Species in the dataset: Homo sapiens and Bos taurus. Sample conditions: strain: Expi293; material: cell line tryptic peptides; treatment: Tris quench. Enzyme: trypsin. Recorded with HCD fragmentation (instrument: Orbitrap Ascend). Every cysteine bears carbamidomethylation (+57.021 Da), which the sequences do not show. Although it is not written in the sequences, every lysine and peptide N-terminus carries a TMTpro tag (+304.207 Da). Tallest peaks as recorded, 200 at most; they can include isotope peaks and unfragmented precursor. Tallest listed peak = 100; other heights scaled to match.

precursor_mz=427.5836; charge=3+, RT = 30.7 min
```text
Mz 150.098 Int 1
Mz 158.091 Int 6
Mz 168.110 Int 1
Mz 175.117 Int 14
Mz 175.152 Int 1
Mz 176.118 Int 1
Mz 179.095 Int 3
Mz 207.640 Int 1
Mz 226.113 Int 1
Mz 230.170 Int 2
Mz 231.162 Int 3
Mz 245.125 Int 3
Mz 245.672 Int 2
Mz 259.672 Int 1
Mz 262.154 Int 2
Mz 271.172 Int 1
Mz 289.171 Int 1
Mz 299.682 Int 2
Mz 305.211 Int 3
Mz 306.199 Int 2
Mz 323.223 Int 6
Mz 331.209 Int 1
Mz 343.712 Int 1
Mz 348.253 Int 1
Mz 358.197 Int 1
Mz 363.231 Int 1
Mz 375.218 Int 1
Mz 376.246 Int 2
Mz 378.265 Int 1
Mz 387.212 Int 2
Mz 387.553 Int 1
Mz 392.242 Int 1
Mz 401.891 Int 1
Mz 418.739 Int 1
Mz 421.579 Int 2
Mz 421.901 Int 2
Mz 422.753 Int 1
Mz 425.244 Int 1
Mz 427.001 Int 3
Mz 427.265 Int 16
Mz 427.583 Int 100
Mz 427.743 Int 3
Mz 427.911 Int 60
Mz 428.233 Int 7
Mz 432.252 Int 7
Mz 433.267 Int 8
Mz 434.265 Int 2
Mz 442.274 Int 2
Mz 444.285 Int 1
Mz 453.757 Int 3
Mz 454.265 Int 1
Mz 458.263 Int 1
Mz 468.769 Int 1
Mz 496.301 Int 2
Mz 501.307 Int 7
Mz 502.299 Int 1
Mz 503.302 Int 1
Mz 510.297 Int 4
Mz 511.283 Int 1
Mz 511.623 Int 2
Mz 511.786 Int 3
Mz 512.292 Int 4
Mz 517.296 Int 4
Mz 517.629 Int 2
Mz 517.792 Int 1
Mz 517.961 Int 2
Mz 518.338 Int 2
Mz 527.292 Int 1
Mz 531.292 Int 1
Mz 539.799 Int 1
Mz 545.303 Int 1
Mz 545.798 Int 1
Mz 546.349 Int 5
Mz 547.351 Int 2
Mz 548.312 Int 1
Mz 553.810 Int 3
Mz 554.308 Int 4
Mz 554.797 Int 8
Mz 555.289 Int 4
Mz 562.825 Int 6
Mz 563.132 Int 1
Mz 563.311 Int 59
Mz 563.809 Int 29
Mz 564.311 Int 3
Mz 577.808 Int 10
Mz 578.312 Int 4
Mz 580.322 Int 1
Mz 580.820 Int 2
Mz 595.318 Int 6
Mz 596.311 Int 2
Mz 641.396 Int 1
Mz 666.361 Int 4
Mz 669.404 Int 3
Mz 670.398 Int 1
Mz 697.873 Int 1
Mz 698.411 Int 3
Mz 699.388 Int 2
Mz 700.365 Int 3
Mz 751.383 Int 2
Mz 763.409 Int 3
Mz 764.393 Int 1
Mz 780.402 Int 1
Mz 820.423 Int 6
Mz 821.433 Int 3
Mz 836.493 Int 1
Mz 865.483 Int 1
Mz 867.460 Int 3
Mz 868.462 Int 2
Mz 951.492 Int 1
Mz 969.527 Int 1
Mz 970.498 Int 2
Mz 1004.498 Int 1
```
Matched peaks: 175.117 (y1), 262.154 (y2), 432.252 (y4), 595.318 (y5), 666.361 (y6), 763.409 (y7), 820.423 (y8), 231.162 (b1²⁺), 518.338 (b2), 259.672 (b2²⁺), 343.712 (b4²⁺), 425.244 (b5²⁺), 453.757 (b6²⁺), 510.297 (b7²⁺), 553.810 (b8²⁺), 158.091 (y1-NH3), 245.125 (y2-NH3), 501.307 (b2-NH3), 299.682 (b3-NH3²⁺), 669.404 (b4-NH3), 545.303 (b8-NH3²⁺), 421.579 (p-H2O³⁺), 421.901 (p-NH3³⁺), 427.583 (p³⁺), 305.211 (cleaved tag), 176.118 (y1 M+1), 821.433 (y8 M+1)
Assignment: RGPAYGLSR (fairly high)
PTMs: only the fixed ones
Chemical formula: C50[13C]7H94N16[15N]2O15
Error: -2.5 ppm